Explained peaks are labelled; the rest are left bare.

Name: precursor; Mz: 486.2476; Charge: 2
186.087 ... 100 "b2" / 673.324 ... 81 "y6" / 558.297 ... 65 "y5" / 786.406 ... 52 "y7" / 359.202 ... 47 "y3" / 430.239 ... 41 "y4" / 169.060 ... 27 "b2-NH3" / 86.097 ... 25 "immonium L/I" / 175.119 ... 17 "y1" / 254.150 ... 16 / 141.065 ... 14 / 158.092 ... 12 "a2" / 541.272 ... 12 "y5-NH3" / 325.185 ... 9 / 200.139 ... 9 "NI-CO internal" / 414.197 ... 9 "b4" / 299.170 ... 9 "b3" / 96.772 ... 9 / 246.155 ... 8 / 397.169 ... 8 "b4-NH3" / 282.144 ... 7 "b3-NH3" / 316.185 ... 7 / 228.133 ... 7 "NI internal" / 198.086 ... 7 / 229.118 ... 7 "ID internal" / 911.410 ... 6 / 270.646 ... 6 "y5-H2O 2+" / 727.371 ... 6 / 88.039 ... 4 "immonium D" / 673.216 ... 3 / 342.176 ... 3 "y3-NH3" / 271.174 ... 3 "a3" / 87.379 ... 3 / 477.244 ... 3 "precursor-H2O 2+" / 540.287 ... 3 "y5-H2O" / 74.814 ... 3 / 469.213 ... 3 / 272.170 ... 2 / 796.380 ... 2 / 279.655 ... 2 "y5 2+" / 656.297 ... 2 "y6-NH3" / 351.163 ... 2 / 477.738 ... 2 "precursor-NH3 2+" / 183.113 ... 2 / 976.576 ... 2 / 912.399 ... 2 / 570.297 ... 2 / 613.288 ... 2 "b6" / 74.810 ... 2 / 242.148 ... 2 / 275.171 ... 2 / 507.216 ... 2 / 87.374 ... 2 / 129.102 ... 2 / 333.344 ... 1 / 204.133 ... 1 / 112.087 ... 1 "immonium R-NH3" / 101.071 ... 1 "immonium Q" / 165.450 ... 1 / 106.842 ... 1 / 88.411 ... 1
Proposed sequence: ANIDQAPSR - favoured; ANLDQAPSR - outside chance
The sequence fits with Ile and with Leu.

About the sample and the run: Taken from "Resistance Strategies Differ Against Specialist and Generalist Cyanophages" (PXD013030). The digest was prepared with trypsin. The peptide ions were fragmented by HCD; the mass spectrometer was Q Exactive.